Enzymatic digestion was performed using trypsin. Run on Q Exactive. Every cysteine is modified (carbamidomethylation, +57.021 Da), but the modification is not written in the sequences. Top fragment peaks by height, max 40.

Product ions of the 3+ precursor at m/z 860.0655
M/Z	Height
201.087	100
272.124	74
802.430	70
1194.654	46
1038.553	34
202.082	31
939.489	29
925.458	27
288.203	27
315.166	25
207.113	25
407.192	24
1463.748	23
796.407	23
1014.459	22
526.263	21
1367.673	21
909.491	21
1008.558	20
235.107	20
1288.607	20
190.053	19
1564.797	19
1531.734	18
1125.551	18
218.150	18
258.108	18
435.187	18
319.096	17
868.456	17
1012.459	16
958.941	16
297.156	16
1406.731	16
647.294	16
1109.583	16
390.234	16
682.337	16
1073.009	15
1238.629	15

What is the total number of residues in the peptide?
The peptide is 22 residues long.

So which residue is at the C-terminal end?
K, that is, lysine.

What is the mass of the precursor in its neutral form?
Subtract 1.00728 from the m/z and multiply the result by 3: 2577.175 Da.

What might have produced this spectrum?
AEAYVQEEQYEEAIKDYETAAK [almost certain]

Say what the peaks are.
201.087 = b2 | 272.124 = b3 | 1038.553 = y9 | 925.458 = y8 | 407.192 = a4 | 1014.459 = y17-NH3²⁺ | 1367.673 = y12 | 218.150 = y2 | 435.187 = b4 | 958.941 = y16²⁺ | 1109.583 = y10 | 390.234 = y4 | 682.337 = y6 | 1238.629 = y11
Another precursor seems to contribute: NSLGGSVDLGLTGPDGVVHPSLAESAK [z=3] - 202.082 = b2 | 315.166 = b3 | 802.430 = y8 | 939.489 = y9 | 1194.654 = y12 | 1406.731 = y14 | 1463.748 = y15 | 1564.797 = y16